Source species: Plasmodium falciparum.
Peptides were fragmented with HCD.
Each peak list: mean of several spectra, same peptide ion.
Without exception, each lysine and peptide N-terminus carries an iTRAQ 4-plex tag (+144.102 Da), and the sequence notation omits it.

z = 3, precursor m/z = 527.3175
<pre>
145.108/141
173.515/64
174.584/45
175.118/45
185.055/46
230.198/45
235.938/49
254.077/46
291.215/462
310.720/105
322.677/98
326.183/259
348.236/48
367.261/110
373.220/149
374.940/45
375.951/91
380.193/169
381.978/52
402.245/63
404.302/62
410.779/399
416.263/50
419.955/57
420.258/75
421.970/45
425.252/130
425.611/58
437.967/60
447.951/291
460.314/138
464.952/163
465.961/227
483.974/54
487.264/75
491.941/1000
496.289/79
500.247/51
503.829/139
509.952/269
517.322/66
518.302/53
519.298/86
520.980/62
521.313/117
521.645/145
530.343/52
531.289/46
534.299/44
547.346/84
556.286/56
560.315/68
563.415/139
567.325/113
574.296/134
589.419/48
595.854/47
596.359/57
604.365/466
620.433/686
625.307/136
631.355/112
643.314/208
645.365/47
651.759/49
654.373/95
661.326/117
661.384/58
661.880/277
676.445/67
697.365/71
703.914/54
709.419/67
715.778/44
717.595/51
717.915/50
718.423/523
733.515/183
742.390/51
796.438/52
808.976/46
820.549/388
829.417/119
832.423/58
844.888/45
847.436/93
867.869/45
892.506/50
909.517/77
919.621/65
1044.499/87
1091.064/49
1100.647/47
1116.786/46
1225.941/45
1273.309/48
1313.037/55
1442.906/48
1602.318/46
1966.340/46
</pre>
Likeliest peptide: IDNSSVSIGKK
Probability: 99%
Mods: only the fixed ones
Theoretical neutral mass: 1578.9306 Da
Peak labels: 291.215 is y1; 563.415 is y2; 620.433 is y3; 310.720 is y3(2+); 733.515 is y4; 367.261 is y4(2+); 820.549 is y5; 410.779 is y5(2+); 919.621 is y6; 460.314 is y6(2+); 503.829 is y7(2+); 547.346 is y8(2+); 604.365 is y9(2+); 661.880 is y10(2+); 373.220 is b2; 487.264 is b3; 574.296 is b4; 661.326 is b5; 847.436 is b7; 645.365 is b10(2+); 595.854 is y9-NH3(2+); 556.286 is b4-H2O; 643.314 is b5-H2O; 742.390 is b6-H2O; 829.417 is b7-H2O; 230.198 is a1; 521.313 is p-H2O(3+); 521.645 is p-NH3(3+); 530.343 is int SIGK; 145.108 is whole tag; 596.359 is y9-NH3(2+)+i